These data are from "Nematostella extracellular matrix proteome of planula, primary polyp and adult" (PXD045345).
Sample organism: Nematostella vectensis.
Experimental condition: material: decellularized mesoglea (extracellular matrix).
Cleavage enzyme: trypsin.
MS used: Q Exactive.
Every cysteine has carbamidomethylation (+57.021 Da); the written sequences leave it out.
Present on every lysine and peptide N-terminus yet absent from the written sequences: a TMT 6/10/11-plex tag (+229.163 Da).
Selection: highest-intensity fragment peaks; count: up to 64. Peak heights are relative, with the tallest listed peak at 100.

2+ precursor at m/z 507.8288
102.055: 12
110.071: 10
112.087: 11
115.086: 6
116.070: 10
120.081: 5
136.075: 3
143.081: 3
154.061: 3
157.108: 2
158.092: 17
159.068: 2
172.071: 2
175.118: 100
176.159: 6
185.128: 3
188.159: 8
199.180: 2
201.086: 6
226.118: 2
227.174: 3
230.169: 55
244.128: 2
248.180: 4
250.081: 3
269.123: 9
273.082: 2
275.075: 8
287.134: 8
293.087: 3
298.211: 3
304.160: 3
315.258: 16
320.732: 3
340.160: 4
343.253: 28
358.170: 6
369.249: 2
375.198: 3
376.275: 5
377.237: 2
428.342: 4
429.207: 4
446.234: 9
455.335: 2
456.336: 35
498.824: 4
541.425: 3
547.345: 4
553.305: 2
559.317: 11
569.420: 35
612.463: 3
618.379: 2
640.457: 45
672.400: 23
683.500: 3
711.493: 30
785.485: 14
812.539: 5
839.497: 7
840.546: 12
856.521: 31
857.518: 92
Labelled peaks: 175.118 y1; 304.160 y2; 375.198 y3; 446.234 y4; 559.317 y5; 672.400 y6; 343.253 b1; 456.336 b2; 569.420 b3; 640.457 b4; 711.493 b5; 157.108 y1-H2O; 158.092 y1-NH3; 287.134 y2-NH3; 358.170 y3-NH3; 429.207 y4-NH3; 315.258 a1; 428.342 a2; 541.425 a3; 612.463 a4; 683.500 a5; 498.824 parent-H2O++; 115.086 internal AA-CO; 143.081 internal AA; 185.128 internal LA; 199.180 internal LL-CO; 201.086 internal AE; 227.174 internal LL; 298.211 internal LLA; 369.249 internal LLAA; 102.055 imm E; 112.087 imm R-NH3; 230.169 intact tag
Likeliest peptide: LLLAAER
ID confidence: tentative
Other possibilities: ILIAAER [tentative]
Mass alone cannot separate the I and L versions.